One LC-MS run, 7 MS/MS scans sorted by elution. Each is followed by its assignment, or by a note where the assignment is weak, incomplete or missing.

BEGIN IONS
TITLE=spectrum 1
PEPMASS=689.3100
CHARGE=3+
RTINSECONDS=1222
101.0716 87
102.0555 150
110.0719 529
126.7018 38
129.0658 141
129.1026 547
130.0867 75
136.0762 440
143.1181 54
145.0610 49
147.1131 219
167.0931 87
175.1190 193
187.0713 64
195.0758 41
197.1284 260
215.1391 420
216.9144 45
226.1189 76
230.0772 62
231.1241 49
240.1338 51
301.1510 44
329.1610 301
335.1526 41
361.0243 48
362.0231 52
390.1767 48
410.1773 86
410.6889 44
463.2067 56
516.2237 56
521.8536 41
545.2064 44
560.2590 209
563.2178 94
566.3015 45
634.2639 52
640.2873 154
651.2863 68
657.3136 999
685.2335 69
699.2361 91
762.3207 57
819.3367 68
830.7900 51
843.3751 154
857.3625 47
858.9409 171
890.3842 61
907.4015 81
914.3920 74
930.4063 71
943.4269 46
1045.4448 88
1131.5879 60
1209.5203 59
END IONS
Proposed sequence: QQHEGAQGALDSGEPPQC[Carbamidomethyl]R as its M+1 isotope
ID confidence: fairly confident, 90%
Protein: Lymphocyte-specific protein 1 (LSP1, P33241); Protein positions: 92-110; Neutral mass: 2064.908 Da (M+1 peak)
Fragment matches: 101.0716 -> a1 | 102.0555 -> imm(E) | 110.0719 -> imm(H) | 129.0658 -> internal GA | 145.0610 -> internal SG | 175.1190 -> y1 | 187.0713 -> internal EG | 226.1189 -> internal PQ | 329.1610 -> y5++ | 335.1526 -> y2 | 390.1767 -> b7++ | 410.1773 -> b8-NH3++ | 463.2067 -> y3 | 560.2590 -> y4 | 563.2178 -> b5-NH3 | 634.2639 -> b6-NH3 | 640.2873 -> b13++ | 651.2863 -> b6 | 657.3136 -> y5 | 762.3207 -> b7-NH3 | 819.3367 -> b8-NH3 | 843.3751 -> y7 | 857.3625 -> b17-NH3++ | 890.3842 -> b9-NH3 | 907.4015 -> b9 | 930.4063 -> y8 | 1045.4448 -> y9

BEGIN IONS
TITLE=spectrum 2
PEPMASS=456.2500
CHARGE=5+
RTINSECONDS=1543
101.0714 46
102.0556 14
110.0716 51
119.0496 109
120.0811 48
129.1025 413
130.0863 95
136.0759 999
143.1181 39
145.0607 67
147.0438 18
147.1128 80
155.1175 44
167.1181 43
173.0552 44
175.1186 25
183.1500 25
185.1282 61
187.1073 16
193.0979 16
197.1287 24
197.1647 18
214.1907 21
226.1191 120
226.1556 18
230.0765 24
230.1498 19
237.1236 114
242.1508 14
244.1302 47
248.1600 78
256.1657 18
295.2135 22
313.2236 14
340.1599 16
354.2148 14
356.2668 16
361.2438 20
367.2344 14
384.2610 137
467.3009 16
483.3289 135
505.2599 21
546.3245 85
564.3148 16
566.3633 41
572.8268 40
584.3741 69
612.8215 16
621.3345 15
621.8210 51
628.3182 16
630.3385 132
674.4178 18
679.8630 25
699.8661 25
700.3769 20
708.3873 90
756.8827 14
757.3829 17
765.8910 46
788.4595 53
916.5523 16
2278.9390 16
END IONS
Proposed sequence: KLAAVTYN[Deamidated]GVDNNKNKGQLTK
ID confidence: confident, 99%
Protein: Septin-7 (SEPTIN7, Q16181); Protein positions: 313-333; Neutral mass: 2276.214 Da
Fragment matches: 101.0714 -> imm(Q) | 129.1025 -> y1-H2O | 130.0863 -> y1-NH3 | 136.0759 -> imm(Y) | 145.0607 -> internal N[Deamidated]G-CO | 147.1128 -> y1 | 173.0552 -> internal N[Deamidated]G | 185.1282 -> internal LA | 214.1907 -> a2 | 230.0765 -> internal DN | 230.1498 -> y2-H2O | 242.1508 -> internal QL | 248.1600 -> y2 | 256.1657 -> internal LAA | 295.2135 -> b3-H2O | 313.2236 -> b3 | 356.2668 -> a4 | 361.2438 -> y3 | 367.2344 -> b4-NH3 | 384.2610 -> b4 | 483.3289 -> b5 | 546.3245 -> y5 | 564.3148 -> y10-NH3++ | 566.3633 -> b6-H2O | 572.8268 -> y10++ | 584.3741 -> b6 | 621.3345 -> y11-H2O++ | 621.8210 -> y11-NH3++ | 630.3385 -> y11++ | 674.4178 -> y6 | 679.8630 -> y12++ | 699.8661 -> y13-NH3++ | 708.3873 -> y13++ | 756.8827 -> y14-H2O++ | 757.3829 -> y14-NH3++ | 765.8910 -> y14++ | 788.4595 -> y7 | 916.5523 -> y8

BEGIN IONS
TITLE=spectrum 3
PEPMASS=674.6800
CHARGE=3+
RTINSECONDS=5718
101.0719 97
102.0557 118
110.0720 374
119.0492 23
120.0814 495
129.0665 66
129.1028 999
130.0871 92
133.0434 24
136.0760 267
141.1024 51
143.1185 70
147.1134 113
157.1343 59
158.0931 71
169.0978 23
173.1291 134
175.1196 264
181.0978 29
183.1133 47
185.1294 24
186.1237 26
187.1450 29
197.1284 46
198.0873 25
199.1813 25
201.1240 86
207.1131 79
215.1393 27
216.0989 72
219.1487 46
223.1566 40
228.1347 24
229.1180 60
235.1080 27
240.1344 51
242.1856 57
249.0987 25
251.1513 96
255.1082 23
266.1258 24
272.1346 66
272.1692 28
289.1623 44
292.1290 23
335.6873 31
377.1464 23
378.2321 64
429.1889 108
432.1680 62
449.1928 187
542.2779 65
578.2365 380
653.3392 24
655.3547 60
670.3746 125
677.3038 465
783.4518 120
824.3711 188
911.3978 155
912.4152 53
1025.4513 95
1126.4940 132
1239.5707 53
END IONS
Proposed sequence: LKYQHLITNSFVEC[Carbamidomethyl]NR
ID confidence: confident, 98%
Protein: E3 ubiquitin-protein ligase ARIH1 (ARIH1, Q9Y4X5); Protein positions: 256-271; Neutral mass: 2021.018 Da
Fragment matches: 101.0719 -> imm(Q) | 102.0557 -> imm(E) | 110.0720 -> imm(H) | 120.0814 -> imm(F) | 133.0434 -> imm(C(cam)) | 136.0760 -> imm(Y) | 158.0931 -> y1-NH3 | 175.1196 -> y1 | 187.1450 -> internal IT-CO | 197.1284 -> internal IT-H2O | 198.0873 -> internal TN-H2O | 201.1240 -> internal VE-CO | 207.1131 -> internal SF-CO | 215.1393 -> internal IT | 216.0989 -> internal TN | 223.1566 -> internal HL-CO | 229.1180 -> internal VE | 235.1080 -> internal SF | 242.1856 -> b2 | 251.1513 -> internal HL | 266.1258 -> internal QH | 272.1346 -> y2-NH3 | 289.1623 -> y2 | 292.1290 -> internal YQ | 335.6873 -> b5++ | 429.1889 -> internal YQH | 432.1680 -> y3-NH3 | 449.1928 -> y3 | 578.2365 -> y4 | 653.3392 -> b5-NH3 | 670.3746 -> b5 | 677.3038 -> y5 | 783.4518 -> b6 | 824.3711 -> y6 | 911.3978 -> y7 | 1025.4513 -> y8 | 1126.4940 -> y9 | 1239.5707 -> y10

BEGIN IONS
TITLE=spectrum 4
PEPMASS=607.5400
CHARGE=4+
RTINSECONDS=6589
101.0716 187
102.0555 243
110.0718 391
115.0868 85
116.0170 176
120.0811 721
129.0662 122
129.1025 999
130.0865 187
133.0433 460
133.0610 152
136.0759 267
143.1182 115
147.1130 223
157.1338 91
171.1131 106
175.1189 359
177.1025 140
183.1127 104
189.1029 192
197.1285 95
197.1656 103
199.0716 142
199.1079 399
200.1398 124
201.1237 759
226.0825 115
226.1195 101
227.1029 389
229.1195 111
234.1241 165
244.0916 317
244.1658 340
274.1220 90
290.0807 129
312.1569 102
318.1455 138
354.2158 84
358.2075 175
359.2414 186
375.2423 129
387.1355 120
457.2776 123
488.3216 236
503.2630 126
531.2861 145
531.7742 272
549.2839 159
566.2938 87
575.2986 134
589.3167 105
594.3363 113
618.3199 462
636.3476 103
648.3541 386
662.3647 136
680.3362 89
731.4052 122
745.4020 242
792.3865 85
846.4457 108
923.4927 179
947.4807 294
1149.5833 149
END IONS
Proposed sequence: KFVLC[Carbamidomethyl]PEC[Carbamidomethyl]EN[Deamidated]PETDLHVNPK
ID confidence: leaning, 80%
Next best: KFVLC[Carbamidomethyl]PEC[Carbamidomethyl]ENPETDLHVNPK as its M+1 isotope, doubtful, 15%
Protein: Eukaryotic translation initiation factor 5 (EIF5, P55010); Protein positions: 95-114; Neutral mass: 2426.131 Da
Fragment matches for the first candidate: 102.0555 -> imm(E) | 110.0718 -> imm(H) | 120.0811 -> imm(F) | 129.1025 -> y1-H2O | 130.0865 -> y1-NH3 | 133.0433 -> imm(C(cam)) | 147.1130 -> y1 | 244.1658 -> y2 | 354.2158 -> y6++ | 358.2075 -> y3 | 375.2423 -> b3 | 387.1355 -> internal C[Carbamidomethyl]PE | 457.2776 -> y4 | 488.3216 -> b4 | 566.2938 -> y10-H2O++ | 575.2986 -> y10++ | 594.3363 -> y5 | 648.3541 -> b5 | 745.4020 -> b6 | 923.4927 -> y8 | 1149.5833 -> y10

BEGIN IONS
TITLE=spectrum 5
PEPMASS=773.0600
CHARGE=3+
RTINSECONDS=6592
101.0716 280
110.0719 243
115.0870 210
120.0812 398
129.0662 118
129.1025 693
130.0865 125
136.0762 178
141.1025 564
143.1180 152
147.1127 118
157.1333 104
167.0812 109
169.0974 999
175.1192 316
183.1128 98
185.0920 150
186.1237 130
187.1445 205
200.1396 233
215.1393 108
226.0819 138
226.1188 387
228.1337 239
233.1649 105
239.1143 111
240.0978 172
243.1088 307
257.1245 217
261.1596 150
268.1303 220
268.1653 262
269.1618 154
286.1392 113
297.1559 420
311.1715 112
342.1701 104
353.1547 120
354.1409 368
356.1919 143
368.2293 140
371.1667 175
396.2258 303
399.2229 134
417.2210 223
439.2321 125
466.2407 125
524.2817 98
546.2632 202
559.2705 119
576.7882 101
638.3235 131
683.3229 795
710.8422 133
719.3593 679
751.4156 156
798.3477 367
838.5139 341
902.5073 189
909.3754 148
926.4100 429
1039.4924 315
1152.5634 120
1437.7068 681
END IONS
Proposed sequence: GAPAVQQNIPSTLLQDHENQR as its M+1 isotope
ID confidence: leaning, 75%
Next best: GAPAVQQN[Deamidated]IPSTLLQDHENQR, doubtful, 10%; GAPAVQQ[Deamidated]NIPSTLLQDHENQR, doubtful, 5%
Protein: Actin nucleation-promoting factor WAS (WAS, P42768); Protein positions: 14-34; Neutral mass: 2316.158 Da (M+1 peak)
Fragment matches for the first candidate: 101.0716 -> a2 | 110.0719 -> imm(H) | 129.0662 -> b2 | 141.1025 -> internal AP-CO | 167.0812 -> internal PS-H2O | 169.0974 -> internal AP | 175.1192 -> y1 | 185.0920 -> internal PS | 187.1445 -> internal TL-CO | 200.1396 -> internal VQ-CO | 215.1393 -> internal TL | 226.1188 -> b3 | 228.1337 -> internal VQ | 243.1088 -> internal QN | 257.1245 -> internal QQ | 268.1303 -> internal PST-H2O | 268.1653 -> internal PAV | 269.1618 -> a4 | 286.1392 -> internal PST | 297.1559 -> b4 | 342.1701 -> y5++ | 356.1919 -> internal VQQ | 368.2293 -> a5 | 371.1667 -> internal QQN | 396.2258 -> b5 | 399.2229 -> internal IPST | 417.2210 -> y3 | 524.2817 -> b6 | 546.2632 -> y4 | 576.7882 -> y9++ | 638.3235 -> internal PAVQQN | 683.3229 -> y5 | 710.8422 -> y12-NH3++ | 719.3593 -> y12++ | 798.3477 -> y6 | 909.3754 -> y7-NH3 | 926.4100 -> y7 | 1039.4924 -> y8 | 1152.5634 -> y9 | 1437.7068 -> y12

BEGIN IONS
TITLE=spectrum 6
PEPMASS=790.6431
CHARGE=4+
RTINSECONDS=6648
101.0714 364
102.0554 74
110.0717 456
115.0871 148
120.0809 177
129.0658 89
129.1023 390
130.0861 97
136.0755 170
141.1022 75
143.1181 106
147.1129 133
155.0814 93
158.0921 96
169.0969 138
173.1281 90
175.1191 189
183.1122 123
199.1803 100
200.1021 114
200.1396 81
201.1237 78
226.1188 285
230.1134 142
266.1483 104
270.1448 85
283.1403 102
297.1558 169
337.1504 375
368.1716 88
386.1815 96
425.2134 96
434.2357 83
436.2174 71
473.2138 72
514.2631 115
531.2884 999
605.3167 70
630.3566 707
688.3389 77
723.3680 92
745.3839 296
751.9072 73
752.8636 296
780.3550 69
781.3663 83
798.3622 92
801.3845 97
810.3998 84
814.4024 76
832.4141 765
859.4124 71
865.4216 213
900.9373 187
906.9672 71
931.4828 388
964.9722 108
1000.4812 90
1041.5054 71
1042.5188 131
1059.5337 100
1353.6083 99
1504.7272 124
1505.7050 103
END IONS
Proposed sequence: FTHSEKFTFHLEPQAQATQVSDVPATSR
ID confidence: confident, 99%
Protein: Coiled-coil domain-containing protein 22 (CCDC22, O60826); Protein positions: 293-320; Neutral mass: 3158.543 Da
Fragment matches: 101.0714 -> imm(Q) | 102.0554 -> imm(E) | 110.0717 -> imm(H) | 120.0809 -> imm(F) | 141.1022 -> internal PA-CO | 158.0921 -> y1-NH3 | 169.0969 -> internal PA | 175.1191 -> y1 | 200.1021 -> internal QA | 226.1188 -> internal PQ | 230.1134 -> internal TQ | 266.1483 -> y5++ | 270.1448 -> internal PAT | 297.1558 -> internal PQA | 368.1716 -> b3-H2O | 386.1815 -> b3 | 425.2134 -> internal PQAQ | 434.2357 -> y4 | 473.2138 -> b4 | 514.2631 -> y5-NH3 | 531.2884 -> y5 | 630.3566 -> y6 | 688.3389 -> b11++ | 745.3839 -> y7 | 752.8636 -> b12++ | 801.3845 -> b13++ | 814.4024 -> y8-H2O | 832.4141 -> y8 | 859.4124 -> b7-H2O | 865.4216 -> b14++ | 900.9373 -> b15++ | 931.4828 -> y9 | 964.9722 -> b16++ | 1000.4812 -> b17++ | 1042.5188 -> y10-NH3 | 1059.5337 -> y10 | 1504.7272 -> b12

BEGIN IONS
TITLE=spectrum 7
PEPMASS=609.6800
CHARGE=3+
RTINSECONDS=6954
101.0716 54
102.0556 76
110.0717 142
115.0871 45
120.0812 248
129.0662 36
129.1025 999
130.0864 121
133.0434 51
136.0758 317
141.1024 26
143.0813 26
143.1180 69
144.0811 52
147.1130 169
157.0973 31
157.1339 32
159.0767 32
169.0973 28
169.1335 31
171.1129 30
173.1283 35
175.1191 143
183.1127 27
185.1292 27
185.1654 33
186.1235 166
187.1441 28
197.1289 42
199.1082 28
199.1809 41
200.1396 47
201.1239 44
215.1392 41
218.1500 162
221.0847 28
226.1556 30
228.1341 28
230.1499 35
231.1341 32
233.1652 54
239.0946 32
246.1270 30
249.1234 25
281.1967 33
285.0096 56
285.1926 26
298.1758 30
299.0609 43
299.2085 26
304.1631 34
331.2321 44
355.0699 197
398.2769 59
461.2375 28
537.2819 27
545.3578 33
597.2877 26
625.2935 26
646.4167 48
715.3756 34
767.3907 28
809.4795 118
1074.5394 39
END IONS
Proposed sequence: VGKLFEDTKYTTLIAK
ID confidence: confident, 99%
Protein: Testin (TES, Q9UGI8); Protein positions: 63-78; Neutral mass: 1826.018 Da
Fragment matches: 102.0556 -> imm(E) | 120.0812 -> imm(F) | 129.1025 -> a2 | 130.0864 -> y1-NH3 | 136.0758 -> imm(Y) | 147.1130 -> y1 | 157.0973 -> b2 | 157.1339 -> internal IA-CO | 185.1292 -> internal IA | 186.1235 -> internal GK | 187.1441 -> internal TL-CO | 197.1289 -> internal TL-H2O | 200.1396 -> y2-H2O | 201.1239 -> y2-NH3 | 215.1392 -> internal TL | 218.1500 -> y2 | 230.1499 -> internal TK | 285.1926 -> b3 | 299.2085 -> internal GKL | 331.2321 -> y3 | 398.2769 -> b4 | 646.4167 -> y6 | 715.3756 -> y12++ | 809.4795 -> y7

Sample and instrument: organism=Homo sapiens. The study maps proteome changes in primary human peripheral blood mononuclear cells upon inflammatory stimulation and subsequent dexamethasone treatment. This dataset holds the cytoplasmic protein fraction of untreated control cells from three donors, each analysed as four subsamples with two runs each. Sample details: material: peripheral blood mononuclear cells; treatment: untreated control; extract: cytoplasmic proteins; method: LC-MS/MS, Q Exactive. Enzymatic digestion was performed using trypsin. Fragment ions were generated by HCD.